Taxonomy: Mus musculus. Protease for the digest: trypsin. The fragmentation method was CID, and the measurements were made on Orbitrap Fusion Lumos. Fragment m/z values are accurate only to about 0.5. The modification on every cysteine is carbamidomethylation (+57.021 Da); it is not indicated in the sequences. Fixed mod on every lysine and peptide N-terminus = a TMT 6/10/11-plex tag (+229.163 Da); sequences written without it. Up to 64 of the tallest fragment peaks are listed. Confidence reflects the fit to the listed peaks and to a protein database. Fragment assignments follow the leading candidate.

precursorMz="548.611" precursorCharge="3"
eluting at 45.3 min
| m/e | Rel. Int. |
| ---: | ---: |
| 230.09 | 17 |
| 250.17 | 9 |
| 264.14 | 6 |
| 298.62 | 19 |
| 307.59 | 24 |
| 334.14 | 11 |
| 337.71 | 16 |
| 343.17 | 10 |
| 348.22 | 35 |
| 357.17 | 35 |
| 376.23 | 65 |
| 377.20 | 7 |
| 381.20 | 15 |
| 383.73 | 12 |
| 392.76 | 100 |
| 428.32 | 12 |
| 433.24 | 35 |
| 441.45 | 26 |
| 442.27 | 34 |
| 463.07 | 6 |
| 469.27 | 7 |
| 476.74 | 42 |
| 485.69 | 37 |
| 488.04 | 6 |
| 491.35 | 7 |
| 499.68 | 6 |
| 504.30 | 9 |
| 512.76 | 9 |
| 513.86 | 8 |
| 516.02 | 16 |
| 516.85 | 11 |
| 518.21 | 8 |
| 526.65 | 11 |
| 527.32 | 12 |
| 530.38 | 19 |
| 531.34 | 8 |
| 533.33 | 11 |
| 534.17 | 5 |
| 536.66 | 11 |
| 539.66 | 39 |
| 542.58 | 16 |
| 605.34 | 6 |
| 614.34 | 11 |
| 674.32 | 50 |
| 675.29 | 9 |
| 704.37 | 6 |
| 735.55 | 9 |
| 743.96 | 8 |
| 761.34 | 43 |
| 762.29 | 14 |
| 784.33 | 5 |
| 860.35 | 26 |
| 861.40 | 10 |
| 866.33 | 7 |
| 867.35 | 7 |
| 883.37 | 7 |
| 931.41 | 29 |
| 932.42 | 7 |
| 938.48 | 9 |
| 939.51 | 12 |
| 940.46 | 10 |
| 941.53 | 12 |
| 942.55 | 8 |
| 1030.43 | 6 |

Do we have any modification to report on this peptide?
No, there is none to report.

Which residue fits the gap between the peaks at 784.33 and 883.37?
A difference of 99.04 is observed; it matches valine (V), residue mass 99.07.

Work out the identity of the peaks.
b5^2 at 392.76, y5 at 674.32, y6 at 761.34, b7-18^2 at 476.74, b7^2 at 485.69, b4^2 at 357.17, b6-18^2 at 433.24, b6^2 at 442.27, y8 at 931.41, y7 at 860.35, b3^2 at 307.59, y5^2 at 337.71, precursor-18^3 at 542.58, y9^2 at 516.02, y6^2 at 381.20, y6 M+1 at 762.29, b2 at 527.32, b3 or b9^2 at 614.34, y7 M+1 at 861.40, y5 M+1 at 675.29, b11^2 at 735.55, y8 M+1 at 932.42, b6 at 883.37, b9-18^2 at 605.34, b2^2 at 264.14, y9 at 1030.43, b5 at 784.33

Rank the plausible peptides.
CHSVAVSPCIER
How sure: 99%
Lower-ranked matches: none in contention

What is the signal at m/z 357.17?
The signal at m/z 357.17 is annotated b4^2: the first 4 residues (CHSV), charge 2+.

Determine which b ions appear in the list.
b2, b3, b4, b5, b6, b7 and b11.

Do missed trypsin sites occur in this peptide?
Missed sites: 0.